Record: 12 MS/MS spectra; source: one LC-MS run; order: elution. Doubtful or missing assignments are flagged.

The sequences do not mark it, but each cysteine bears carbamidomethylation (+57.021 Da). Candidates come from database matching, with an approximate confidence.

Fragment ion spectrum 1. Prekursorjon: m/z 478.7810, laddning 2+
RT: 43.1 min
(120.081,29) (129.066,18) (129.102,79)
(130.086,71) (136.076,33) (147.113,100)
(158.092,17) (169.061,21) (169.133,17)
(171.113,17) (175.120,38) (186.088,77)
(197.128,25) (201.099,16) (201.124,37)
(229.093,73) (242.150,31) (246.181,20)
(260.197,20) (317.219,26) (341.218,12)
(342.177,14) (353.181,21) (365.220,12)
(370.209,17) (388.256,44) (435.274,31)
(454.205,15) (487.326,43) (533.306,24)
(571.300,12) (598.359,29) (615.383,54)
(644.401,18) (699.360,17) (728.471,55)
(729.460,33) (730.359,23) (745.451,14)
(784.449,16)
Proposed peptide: [+43.0058]-GQLQVAAVK [fairly confident]
PTMs: carbamylation on the N-terminus
Calculated mass: 955.5451 Da
Explained intensity: 55%
Backbone bonds with an ion: 7 of 8
Observed mass: 955.547 Da
Residues whose order the peaks leave open: G1-Q2
Explained peaks:
(120.081,29)(?) (129.066,18)(?) (129.102,79)(y1-H2O)
(130.086,71)(y1-NH3) (136.076,33)(?) (147.113,100)(y1)
(158.092,17)(?) (169.061,21)(?) (169.133,17)(?)
(171.113,17)(int VA) (175.120,38)(?) (186.088,77)(?)
(197.128,25)(?) (201.099,16)(a2) (201.124,37)(?)
(229.093,73)(b2) (242.150,31)(int QL) (246.181,20)(y2)
(260.197,20)(?) (317.219,26)(y3) (341.218,12)(int LQV)
(342.177,14)(b3) (353.181,21)(?) (365.220,12)(?)
(370.209,17)(int QLQ) (388.256,44)(y4) (435.274,31)(?)
(454.205,15)(?) (487.326,43)(y5) (533.306,24)(?)
(571.300,12)(?) (598.359,29)(y6-NH3) (615.383,54)(y6)
(644.401,18)(?) (699.360,17)(?) (728.471,55)(y7)
(729.460,33)(?) (730.359,23)(?) (745.451,14)(?)
(784.449,16)(?)

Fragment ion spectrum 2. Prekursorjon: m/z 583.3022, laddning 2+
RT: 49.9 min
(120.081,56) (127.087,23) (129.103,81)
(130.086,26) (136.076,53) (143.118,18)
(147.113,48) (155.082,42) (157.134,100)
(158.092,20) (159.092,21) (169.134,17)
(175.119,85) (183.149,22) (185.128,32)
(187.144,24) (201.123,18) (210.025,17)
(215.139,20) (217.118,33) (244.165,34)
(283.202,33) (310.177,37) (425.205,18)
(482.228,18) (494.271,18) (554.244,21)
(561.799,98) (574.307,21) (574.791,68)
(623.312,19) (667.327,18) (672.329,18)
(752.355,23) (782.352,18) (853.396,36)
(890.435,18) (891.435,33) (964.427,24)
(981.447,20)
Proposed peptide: [+43.0058]-TLREEFATR [leaning]
Observed mass: 1164.590 Da
Explained peaks:
(120.081,56)(immonium F) (127.087,23)(?) (129.103,81)(?)
(130.086,26)(?) (136.076,53)(?) (143.118,18)(?)
(147.113,48)(?) (155.082,42)(?) (157.134,100)(?)
(158.092,20)(y1-NH3) (159.092,21)(?) (169.134,17)(?)
(175.119,85)(y1) (183.149,22)(?) (185.128,32)(?)
(187.144,24)(?) (201.123,18)(?) (210.025,17)(?)
(215.139,20)(?) (217.118,33)(?) (244.165,34)(?)
(283.202,33)(?) (310.177,37)(?) (425.205,18)(?)
(482.228,18)(?) (494.271,18)(y4) (554.244,21)(?)
(561.799,98)(?) (574.307,21)(?) (574.791,68)(prec-NH3²⁺)
(623.312,19)(y5) (667.327,18)(?) (672.329,18)(b5)
(752.355,23)(y6) (782.352,18)(?) (853.396,36)(?)
(890.435,18)(b7) (891.435,33)(y7-NH3) (964.427,24)(?)
(981.447,20)(?)

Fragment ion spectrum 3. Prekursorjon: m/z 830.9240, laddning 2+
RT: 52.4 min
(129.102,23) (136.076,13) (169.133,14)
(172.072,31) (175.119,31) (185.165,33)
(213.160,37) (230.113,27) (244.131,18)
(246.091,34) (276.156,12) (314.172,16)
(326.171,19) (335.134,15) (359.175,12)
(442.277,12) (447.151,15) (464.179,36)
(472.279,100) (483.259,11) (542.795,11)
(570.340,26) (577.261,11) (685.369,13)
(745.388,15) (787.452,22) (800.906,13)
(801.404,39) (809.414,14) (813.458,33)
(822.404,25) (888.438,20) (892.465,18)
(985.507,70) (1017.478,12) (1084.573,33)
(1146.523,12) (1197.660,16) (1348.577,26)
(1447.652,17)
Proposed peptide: [+43.0058]-QYELVGDKDGAPVAR [fairly confident]
PTMs: carbamylation on the N-terminus
Calculated mass: 1659.8216 Da
Explained intensity: 52%
Backbone bonds with an ion: 10 of 14
Observed mass: 1659.833 Da
Residues whose order the peaks leave open: G6-D7, G10-A11, P12-A14
Explained peaks:
(129.102,23)(?) (136.076,13)(immonium Y) (169.133,14)(?)
(172.072,31)(b1) (175.119,31)(y1) (185.165,33)(int LV-CO)
(213.160,37)(int LV) (230.113,27)(?) (244.131,18)(int DK)
(246.091,34)(?) (276.156,12)(?) (314.172,16)(?)
(326.171,19)(?) (335.134,15)(b2) (359.175,12)(?)
(442.277,12)(y4) (447.151,15)(b3-NH3) (464.179,36)(b3)
(472.279,100)(?) (483.259,11)(?) (542.795,11)(y11²⁺)
(570.340,26)(y6) (577.261,11)(b4) (685.369,13)(y7)
(745.388,15)(y14²⁺) (787.452,22)(?) (800.906,13)(?)
(801.404,39)(?) (809.414,14)(?) (813.458,33)(y8)
(822.404,25)(prec-NH3²⁺) (888.438,20)(?) (892.465,18)(?)
(985.507,70)(y10) (1017.478,12)(?) (1084.573,33)(y11)
(1146.523,12)(?) (1197.660,16)(y12) (1348.577,26)(?)
(1447.652,17)(?)

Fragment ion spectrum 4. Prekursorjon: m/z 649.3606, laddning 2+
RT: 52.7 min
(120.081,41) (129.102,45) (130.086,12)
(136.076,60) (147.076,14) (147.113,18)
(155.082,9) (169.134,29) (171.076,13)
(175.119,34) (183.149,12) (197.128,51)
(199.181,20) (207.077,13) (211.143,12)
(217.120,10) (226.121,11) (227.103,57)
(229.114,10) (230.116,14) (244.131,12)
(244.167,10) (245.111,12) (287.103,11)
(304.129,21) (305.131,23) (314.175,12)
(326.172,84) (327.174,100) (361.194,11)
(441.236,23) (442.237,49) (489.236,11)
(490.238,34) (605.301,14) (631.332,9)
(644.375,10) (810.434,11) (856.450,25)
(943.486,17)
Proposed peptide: LLQSPDLEVQR [leaning]
Observed mass: 1296.707 Da
Explained peaks:
(120.081,41)(?) (129.102,45)(?) (130.086,12)(?)
(136.076,60)(?) (147.076,14)(?) (147.113,18)(?)
(155.082,9)(?) (169.134,29)(?) (171.076,13)(?)
(175.119,34)(y1) (183.149,12)(?) (197.128,51)(?)
(199.181,20)(a2) (207.077,13)(?) (211.143,12)(?)
(217.120,10)(?) (226.121,11)(?) (227.103,57)(?)
(229.114,10)(?) (230.116,14)(?) (244.131,12)(?)
(244.167,10)(?) (245.111,12)(?) (287.103,11)(?)
(304.129,21)(?) (305.131,23)(?) (314.175,12)(y5-NH3²⁺)
(326.172,84)(?) (327.174,100)(?) (361.194,11)(?)
(441.236,23)(?) (442.237,49)(?) (489.236,11)(?)
(490.238,34)(?) (605.301,14)(?) (631.332,9)(?)
(644.375,10)(y5) (810.434,11)(?) (856.450,25)(y7)
(943.486,17)(y8)

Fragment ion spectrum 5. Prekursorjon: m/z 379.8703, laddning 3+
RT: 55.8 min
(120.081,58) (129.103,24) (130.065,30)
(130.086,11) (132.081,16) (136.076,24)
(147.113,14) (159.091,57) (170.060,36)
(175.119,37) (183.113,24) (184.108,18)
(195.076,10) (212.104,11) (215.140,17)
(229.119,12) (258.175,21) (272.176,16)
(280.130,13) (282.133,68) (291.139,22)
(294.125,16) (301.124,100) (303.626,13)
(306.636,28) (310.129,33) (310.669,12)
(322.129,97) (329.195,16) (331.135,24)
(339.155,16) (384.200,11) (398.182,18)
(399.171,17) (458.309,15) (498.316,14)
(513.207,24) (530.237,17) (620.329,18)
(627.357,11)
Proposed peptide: WIAFGPHGPR [leaning]
Observed mass: 1136.589 Da
Explained peaks:
(120.081,58)(immonium F) (129.103,24)(?) (130.065,30)(?)
(130.086,11)(?) (132.081,16)(?) (136.076,24)(?)
(147.113,14)(?) (159.091,57)(immonium W) (170.060,36)(?)
(175.119,37)(y1) (183.113,24)(?) (184.108,18)(?)
(195.076,10)(?) (212.104,11)(?) (215.140,17)(?)
(229.119,12)(?) (258.175,21)(?) (272.176,16)(y2)
(280.130,13)(?) (282.133,68)(?) (291.139,22)(?)
(294.125,16)(?) (301.124,100)(?) (303.626,13)(?)
(306.636,28)(?) (310.129,33)(?) (310.669,12)(y6²⁺)
(322.129,97)(?) (329.195,16)(y3) (331.135,24)(?)
(339.155,16)(?) (384.200,11)(y7²⁺) (398.182,18)(?)
(399.171,17)(?) (458.309,15)(?) (498.316,14)(?)
(513.207,24)(?) (530.237,17)(?) (620.329,18)(y6)
(627.357,11)(?)

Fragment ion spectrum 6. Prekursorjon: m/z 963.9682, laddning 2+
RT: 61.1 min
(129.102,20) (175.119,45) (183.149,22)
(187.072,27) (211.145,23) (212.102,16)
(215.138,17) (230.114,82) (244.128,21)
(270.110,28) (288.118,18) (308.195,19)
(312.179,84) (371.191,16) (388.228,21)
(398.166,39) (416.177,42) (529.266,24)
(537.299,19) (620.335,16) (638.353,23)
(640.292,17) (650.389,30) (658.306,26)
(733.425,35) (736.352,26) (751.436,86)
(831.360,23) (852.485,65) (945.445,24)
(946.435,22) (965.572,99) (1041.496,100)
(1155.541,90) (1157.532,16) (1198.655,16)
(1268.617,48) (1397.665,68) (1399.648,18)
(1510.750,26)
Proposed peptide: DATQIEINPLSETSDHR selected as M+1 [confident]
PTMs: none
Calculated mass: 1924.9126 Da
Explained intensity: 59%
Backbone bonds with an ion: 10 of 16
Observed mass: 1925.922 Da (M+1 peak)
Residues whose order the peaks leave open: D1-A2, P9-L10, S11-D15
Explained peaks:
(129.102,20)(?) (175.119,45)(y1) (183.149,22)(int PL-CO)
(187.072,27)(b2) (211.145,23)(int PL) (212.102,16)(int NP)
(215.138,17)(?) (230.114,82)(int TQ) (244.128,21)(?)
(270.110,28)(b3-H2O) (288.118,18)(b3) (308.195,19)(?)
(312.179,84)(y2) (371.191,16)(int QIE) (388.228,21)(?)
(398.166,39)(b4-H2O) (416.177,42)(b4) (529.266,24)(b5)
(537.299,19)(?) (620.335,16)(?) (638.353,23)(?)
(640.292,17)(b6-H2O) (650.389,30)(?) (658.306,26)(b6)
(733.425,35)(?) (736.352,26)(?) (751.436,86)(?)
(831.360,23)(y7) (852.485,65)(?) (945.445,24)(?)
(946.435,22)(?) (965.572,99)(?) (1041.496,100)(y9)
(1155.541,90)(y10) (1157.532,16)(?) (1198.655,16)(?)
(1268.617,48)(y11) (1397.665,68)(y12) (1399.648,18)(?)
(1510.750,26)(y13)

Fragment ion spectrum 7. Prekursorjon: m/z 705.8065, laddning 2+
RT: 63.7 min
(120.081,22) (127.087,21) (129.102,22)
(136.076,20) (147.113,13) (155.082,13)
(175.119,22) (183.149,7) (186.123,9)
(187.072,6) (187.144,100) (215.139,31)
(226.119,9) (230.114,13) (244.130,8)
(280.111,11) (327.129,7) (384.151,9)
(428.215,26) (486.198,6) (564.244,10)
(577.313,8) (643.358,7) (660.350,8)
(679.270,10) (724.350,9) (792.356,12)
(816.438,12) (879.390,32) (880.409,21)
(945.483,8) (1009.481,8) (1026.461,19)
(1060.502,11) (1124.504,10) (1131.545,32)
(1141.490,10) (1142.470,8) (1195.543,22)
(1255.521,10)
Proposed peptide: GPNDFSLDEMER selected as M+1 [confident]
PTMs: none
Calculated mass: 1408.5929 Da
Explained intensity: 31%
Backbone bonds with an ion: 8 of 11
Observed mass: 1409.598 Da (M+1 peak)
Residues whose order the peaks leave open: G1-P2, E9-E11
Explained peaks:
(120.081,22)(immonium F) (127.087,21)(a2) (129.102,22)(?)
(136.076,20)(?) (147.113,13)(?) (155.082,13)(b2)
(175.119,22)(y1) (183.149,7)(?) (186.123,9)(?)
(187.072,6)(?) (187.144,100)(?) (215.139,31)(?)
(226.119,9)(?) (230.114,13)(?) (244.130,8)(?)
(280.111,11)(?) (327.129,7)(int PND) (384.151,9)(b4)
(428.215,26)(?) (486.198,6)(?) (564.244,10)(y4)
(577.313,8)(?) (643.358,7)(?) (660.350,8)(?)
(679.270,10)(y5) (724.350,9)(?) (792.356,12)(y6)
(816.438,12)(?) (879.390,32)(y7) (880.409,21)(?)
(945.483,8)(?) (1009.481,8)(?) (1026.461,19)(y8)
(1060.502,11)(?) (1124.504,10)(?) (1131.545,32)(?)
(1141.490,10)(y9) (1142.470,8)(?) (1195.543,22)(?)
(1255.521,10)(y10)

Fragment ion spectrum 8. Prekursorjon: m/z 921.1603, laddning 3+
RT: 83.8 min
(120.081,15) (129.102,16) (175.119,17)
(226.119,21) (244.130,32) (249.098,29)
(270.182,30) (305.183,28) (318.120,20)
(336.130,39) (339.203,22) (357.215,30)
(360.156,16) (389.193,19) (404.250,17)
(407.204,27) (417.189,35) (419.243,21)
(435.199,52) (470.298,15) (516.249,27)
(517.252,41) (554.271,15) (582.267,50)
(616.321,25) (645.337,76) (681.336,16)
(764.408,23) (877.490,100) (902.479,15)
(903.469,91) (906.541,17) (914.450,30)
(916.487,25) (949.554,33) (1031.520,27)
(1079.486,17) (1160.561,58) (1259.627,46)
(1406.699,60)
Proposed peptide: [+43.0058]-VTLLSSASSPAEAQAALTAPPSAKPQPK [doubtful]
Observed mass: 2760.459 Da
Explained peaks:
(120.081,15)(?) (129.102,16)(y1-H2O) (175.119,17)(?)
(226.119,21)(b2-H2O) (244.130,32)(b2) (249.098,29)(?)
(270.182,30)(?) (305.183,28)(?) (318.120,20)(?)
(336.130,39)(?) (339.203,22)(b3-H2O) (357.215,30)(b3)
(360.156,16)(?) (389.193,19)(?) (404.250,17)(?)
(407.204,27)(?) (417.189,35)(?) (419.243,21)(?)
(435.199,52)(?) (470.298,15)(b4) (516.249,27)(?)
(517.252,41)(?) (554.271,15)(?) (582.267,50)(?)
(616.321,25)(?) (645.337,76)(?) (681.336,16)(?)
(764.408,23)(?) (877.490,100)(?) (902.479,15)(?)
(903.469,91)(?) (906.541,17)(?) (914.450,30)(?)
(916.487,25)(?) (949.554,33)(y9) (1031.520,27)(?)
(1079.486,17)(?) (1160.561,58)(?) (1259.627,46)(?)
(1406.699,60)(?)

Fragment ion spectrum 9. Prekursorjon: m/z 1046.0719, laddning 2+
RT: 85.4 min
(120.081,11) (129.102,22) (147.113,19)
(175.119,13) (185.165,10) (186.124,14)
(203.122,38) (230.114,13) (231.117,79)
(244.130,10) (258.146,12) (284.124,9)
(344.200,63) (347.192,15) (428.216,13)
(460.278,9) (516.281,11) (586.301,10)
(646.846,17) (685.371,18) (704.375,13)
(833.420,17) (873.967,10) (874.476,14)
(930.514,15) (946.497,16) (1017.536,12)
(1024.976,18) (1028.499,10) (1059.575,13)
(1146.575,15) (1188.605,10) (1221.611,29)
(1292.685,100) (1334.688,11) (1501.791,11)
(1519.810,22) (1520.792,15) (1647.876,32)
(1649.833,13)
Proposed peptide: MVLVGAGGIPHEQLVELAEK selected as M+1 [confident]
PTMs: none
Calculated mass: 2089.1242 Da
Explained intensity: 62%
Backbone bonds with an ion: 9 of 19
Observed mass: 2090.129 Da (M+1 peak)
Residues whose order the peaks leave open: M1-V2, G5-A6, P10-E16, A18-E19
Explained peaks:
(120.081,11)(?) (129.102,22)(y1-H2O) (147.113,19)(y1)
(175.119,13)(?) (185.165,10)(?) (186.124,14)(?)
(203.122,38)(a2) (230.114,13)(?) (231.117,79)(b2)
(244.130,10)(?) (258.146,12)(y2-H2O) (284.124,9)(?)
(344.200,63)(b3) (347.192,15)(y3) (428.216,13)(?)
(460.278,9)(y4) (516.281,11)(?) (586.301,10)(?)
(646.846,17)(y11²⁺) (685.371,18)(b8) (704.375,13)(int PHEQLV)
(833.420,17)(?) (873.967,10)(y17²⁺) (874.476,14)(y17²⁺ isotope)
(930.514,15)(y18²⁺) (946.497,16)(?) (1017.536,12)(?)
(1024.976,18)(?) (1028.499,10)(?) (1059.575,13)(?)
(1146.575,15)(?) (1188.605,10)(?) (1221.611,29)(?)
(1292.685,100)(y11) (1334.688,11)(?) (1501.791,11)(?)
(1519.810,22)(y14) (1520.792,15)(?) (1647.876,32)(y16)
(1649.833,13)(?)

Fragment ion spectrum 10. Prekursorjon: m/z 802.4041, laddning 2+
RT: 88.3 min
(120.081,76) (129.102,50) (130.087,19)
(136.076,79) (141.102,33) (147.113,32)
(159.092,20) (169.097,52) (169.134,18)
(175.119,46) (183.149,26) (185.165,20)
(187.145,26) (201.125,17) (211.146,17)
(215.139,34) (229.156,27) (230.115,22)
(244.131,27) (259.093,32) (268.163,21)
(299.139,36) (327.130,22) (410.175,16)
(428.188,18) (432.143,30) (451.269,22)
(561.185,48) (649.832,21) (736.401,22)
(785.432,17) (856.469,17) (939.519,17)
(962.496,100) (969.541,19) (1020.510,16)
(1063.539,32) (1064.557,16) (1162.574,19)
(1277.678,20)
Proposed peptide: YYTLTPEGLDYLR [confident]
PTMs: none
Calculated mass: 1602.7930 Da
Explained intensity: 36%
Backbone bonds with an ion: 7 of 12
Observed mass: 1602.794 Da
Residues whose order the peaks leave open: P6-E7, G8-D10, Y11-L12
Explained peaks:
(120.081,76)(?) (129.102,50)(?) (130.087,19)(?)
(136.076,79)(immonium Y) (141.102,33)(?) (147.113,32)(?)
(159.092,20)(?) (169.097,52)(?) (169.134,18)(?)
(175.119,46)(y1) (183.149,26)(?) (185.165,20)(?)
(187.145,26)(?) (201.125,17)(?) (211.146,17)(?)
(215.139,34)(?) (229.156,27)(?) (230.115,22)(?)
(244.131,27)(?) (259.093,32)(?) (268.163,21)(?)
(299.139,36)(a2) (327.130,22)(b2) (410.175,16)(b3-H2O)
(428.188,18)(b3) (432.143,30)(?) (451.269,22)(y3)
(561.185,48)(?) (649.832,21)(?) (736.401,22)(y6)
(785.432,17)(?) (856.469,17)(?) (939.519,17)(?)
(962.496,100)(y8) (969.541,19)(?) (1020.510,16)(b9-H2O)
(1063.539,32)(y9) (1064.557,16)(?) (1162.574,19)(?)
(1277.678,20)(y11)

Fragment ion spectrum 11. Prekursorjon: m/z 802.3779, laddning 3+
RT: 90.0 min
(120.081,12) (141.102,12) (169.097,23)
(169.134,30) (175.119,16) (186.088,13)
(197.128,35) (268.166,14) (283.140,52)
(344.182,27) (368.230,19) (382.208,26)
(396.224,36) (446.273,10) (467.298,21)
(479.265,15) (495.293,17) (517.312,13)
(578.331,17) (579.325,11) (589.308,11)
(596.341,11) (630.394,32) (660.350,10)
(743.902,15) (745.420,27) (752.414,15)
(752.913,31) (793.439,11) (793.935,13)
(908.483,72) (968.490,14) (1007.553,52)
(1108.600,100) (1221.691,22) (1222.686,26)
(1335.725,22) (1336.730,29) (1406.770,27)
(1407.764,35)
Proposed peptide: GAGAGSATDMTAFEAVTGEVAQHAR [tentative]
Observed mass: 2404.112 Da
Explained peaks:
(120.081,12)(immonium F) (141.102,12)(?) (169.097,23)(?)
(169.134,30)(?) (175.119,16)(y1) (186.088,13)(b3)
(197.128,35)(?) (268.166,14)(?) (283.140,52)(y5-NH3²⁺)
(344.182,27)(?) (368.230,19)(?) (382.208,26)(?)
(396.224,36)(?) (446.273,10)(?) (467.298,21)(?)
(479.265,15)(?) (495.293,17)(?) (517.312,13)(?)
(578.331,17)(?) (579.325,11)(?) (589.308,11)(?)
(596.341,11)(?) (630.394,32)(?) (660.350,10)(?)
(743.902,15)(?) (745.420,27)(?) (752.414,15)(?)
(752.913,31)(?) (793.439,11)(?) (793.935,13)(?)
(908.483,72)(?) (968.490,14)(y9) (1007.553,52)(?)
(1108.600,100)(?) (1221.691,22)(?) (1222.686,26)(?)
(1335.725,22)(?) (1336.730,29)(?) (1406.770,27)(?)
(1407.764,35)(?)

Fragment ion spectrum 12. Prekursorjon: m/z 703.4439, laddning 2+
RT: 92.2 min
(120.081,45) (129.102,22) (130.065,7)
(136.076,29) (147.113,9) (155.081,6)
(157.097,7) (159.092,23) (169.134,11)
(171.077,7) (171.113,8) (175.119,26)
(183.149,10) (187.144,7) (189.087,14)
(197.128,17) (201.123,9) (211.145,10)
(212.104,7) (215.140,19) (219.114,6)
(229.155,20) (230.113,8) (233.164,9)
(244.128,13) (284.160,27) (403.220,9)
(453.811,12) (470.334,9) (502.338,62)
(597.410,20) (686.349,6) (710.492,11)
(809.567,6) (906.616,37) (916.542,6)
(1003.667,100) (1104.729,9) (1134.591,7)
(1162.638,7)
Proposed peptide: STLTPPVLPLLVR [confident]
PTMs: none
Calculated mass: 1404.8704 Da
Explained intensity: 60%
Backbone bonds with an ion: 7 of 12
Observed mass: 1404.873 Da
Residues whose order the peaks leave open: S1-T2, L3-T4, P9-V12
Explained peaks:
(120.081,45)(?) (129.102,22)(?) (130.065,7)(?)
(136.076,29)(?) (147.113,9)(?) (155.081,6)(?)
(157.097,7)(?) (159.092,23)(?) (169.134,11)(int PV-CO)
(171.077,7)(b2-H2O) (171.113,8)(?) (175.119,26)(y1)
(183.149,10)(int LP-CO) (187.144,7)(int TL-CO) (189.087,14)(b2)
(197.128,17)(int PV) (201.123,9)(?) (211.145,10)(int LP)
(212.104,7)(?) (215.140,19)(int TL) (219.114,6)(?)
(229.155,20)(?) (230.113,8)(?) (233.164,9)(?)
(244.128,13)(?) (284.160,27)(b3-H2O) (403.220,9)(b4)
(453.811,12)(y8²⁺) (470.334,9)(?) (502.338,62)(y9²⁺)
(597.410,20)(y5) (686.349,6)(?) (710.492,11)(y6)
(809.567,6)(y7) (906.616,37)(y8) (916.542,6)(?)
(1003.667,100)(y9) (1104.729,9)(?) (1134.591,7)(?)
(1162.638,7)(?)

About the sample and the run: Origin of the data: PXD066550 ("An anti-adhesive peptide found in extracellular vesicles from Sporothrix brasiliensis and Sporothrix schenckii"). The material is from Sporothrix sp. Extracellular vesicles were isolated from two sporotrichosis agents, Sporothrix brasiliensis and Sporothrix schenckii, grown on solid medium, and their protein cargo was characterised by label-free proteomics to find shared and species-specific components. Three biological replicates per species were run, mostly in technical duplicate. Protein cleavage by trypsin. Setup: Orbitrap Exploris 480, HCD.